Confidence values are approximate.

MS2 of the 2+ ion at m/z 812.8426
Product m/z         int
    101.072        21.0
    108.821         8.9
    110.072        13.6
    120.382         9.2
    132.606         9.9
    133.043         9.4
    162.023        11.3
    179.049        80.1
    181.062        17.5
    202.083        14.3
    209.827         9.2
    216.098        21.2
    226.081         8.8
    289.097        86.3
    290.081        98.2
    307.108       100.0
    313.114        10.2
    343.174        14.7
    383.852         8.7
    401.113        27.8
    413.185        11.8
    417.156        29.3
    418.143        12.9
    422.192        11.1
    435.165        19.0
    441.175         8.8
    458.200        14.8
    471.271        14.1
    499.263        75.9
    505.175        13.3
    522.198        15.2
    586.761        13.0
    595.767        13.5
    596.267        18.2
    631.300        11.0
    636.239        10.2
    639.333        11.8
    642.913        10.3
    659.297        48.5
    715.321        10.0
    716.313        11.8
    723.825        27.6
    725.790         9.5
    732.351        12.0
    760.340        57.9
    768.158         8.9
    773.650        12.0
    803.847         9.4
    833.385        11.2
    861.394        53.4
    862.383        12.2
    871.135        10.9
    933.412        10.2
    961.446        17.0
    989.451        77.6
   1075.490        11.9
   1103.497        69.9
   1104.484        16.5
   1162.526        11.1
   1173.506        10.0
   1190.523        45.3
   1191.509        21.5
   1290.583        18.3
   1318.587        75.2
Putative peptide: RGEGVC(cam)TTQNSQQC(cam) 90%
Molecular formula: C60H101N23O26S2
Explained intensity: 79%
Protein: Acrosomal protein SP-10 (Acrv1, P50289)
Residues: 200-213
Species: Mus musculus
Specificity: one end was not made by the enzyme
Labelled peaks: 179.049 y_1 | 307.108 y_2 | 435.165 y_3 | 522.198 y_4 | 636.239 y_5 | 343.174 b_3 | 499.263 b_5 | 659.297 b_6 | 760.340 b_7 | 861.394 b_8 | 989.451 b_9 | 1103.497 b_10 | 1190.523 b_11 | 595.767 b_11++ | 1318.587 b_12 | 723.825 b_13++ | 289.097 y_2-H2O | 290.081 y_2-NH3 | 417.156 y_3-H2O | 418.143 y_3-NH3 | 505.175 y_4-NH3 | 422.192 b_8-H2O++ | 1173.506 b_11-NH3 | 586.761 b_11-H2O++ | 715.321 b_13-NH3++ | 471.271 a_5 | 631.300 a_6 | 732.351 a_7 | 1162.526 a_11 | 1290.583 a_12 | 803.847 precursor-H2O++ | 202.083 int NS | 216.098 int SQ | 458.200 int QNSQ | 101.072 imm Q | 133.043 imm C(cam) | 596.267 b_11++ iso1

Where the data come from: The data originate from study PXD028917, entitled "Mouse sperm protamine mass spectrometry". Taxonomy: Mus musculus. Conditions of this sample: material: sperm; extract: acid-extracted protein, gel band of protamine 1 and 2. The proteins had been digested by chymotrypsin. The experiment used Q Exactive as its mass spectrometer.